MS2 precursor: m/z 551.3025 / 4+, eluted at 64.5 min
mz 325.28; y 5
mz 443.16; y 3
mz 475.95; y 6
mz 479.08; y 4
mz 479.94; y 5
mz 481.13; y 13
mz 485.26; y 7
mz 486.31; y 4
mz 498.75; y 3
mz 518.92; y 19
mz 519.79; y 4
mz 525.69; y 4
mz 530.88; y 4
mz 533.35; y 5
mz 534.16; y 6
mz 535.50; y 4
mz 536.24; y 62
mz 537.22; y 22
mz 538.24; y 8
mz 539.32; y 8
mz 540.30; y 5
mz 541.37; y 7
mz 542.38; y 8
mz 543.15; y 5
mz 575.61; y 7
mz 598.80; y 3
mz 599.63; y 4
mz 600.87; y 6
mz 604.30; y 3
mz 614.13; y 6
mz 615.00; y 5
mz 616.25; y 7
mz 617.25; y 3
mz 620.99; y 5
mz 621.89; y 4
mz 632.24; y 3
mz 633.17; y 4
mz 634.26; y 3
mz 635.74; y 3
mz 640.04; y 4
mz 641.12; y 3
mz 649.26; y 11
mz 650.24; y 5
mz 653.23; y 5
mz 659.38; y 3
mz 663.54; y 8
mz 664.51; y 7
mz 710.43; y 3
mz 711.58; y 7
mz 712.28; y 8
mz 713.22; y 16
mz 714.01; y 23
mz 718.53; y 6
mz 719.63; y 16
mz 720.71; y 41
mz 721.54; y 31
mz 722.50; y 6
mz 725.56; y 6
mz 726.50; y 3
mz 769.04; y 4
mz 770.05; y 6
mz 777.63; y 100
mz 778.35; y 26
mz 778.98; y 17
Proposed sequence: IMTHLGPHLNIVNLLGAC(+57.02)TK
Probability: 0.90
Mods: carbamidomethylation on C18 | Theoretical neutral mass: 2201.1813 Da | Precursor mass error: -0.2 ppm | Matched intensity: 42% | Source protein: Platelet-derived growth factor receptor alpha (Pdgfra, P26618) | Protein positions: 647-666 | Protein's organism: Mus musculus | Neutral mass: 2201.181 Da | Order not shown by the fragments: I1-N13, G16-K20
What each peak is:
536.24 → y5
649.26 → y6
720.71 → b13 2+
481.13 → b13 3+
777.63 → b14 2+
518.92 → b14 3+
537.22 → y5 M+1
650.24 → y6 M+1

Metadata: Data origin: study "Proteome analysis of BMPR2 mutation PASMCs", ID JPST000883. The biological material was derived from Mus musculus. The sample: material: pulmonary artery smooth muscle cells; genotype: BMPR2 mutant, PERK conditional knockout; treatment: hypoxia. For digestion, trypsin was used. The mass spectrometer was Orbitrap Fusion ETD. The fragment scans are low resolution (about ±0.5 m/z).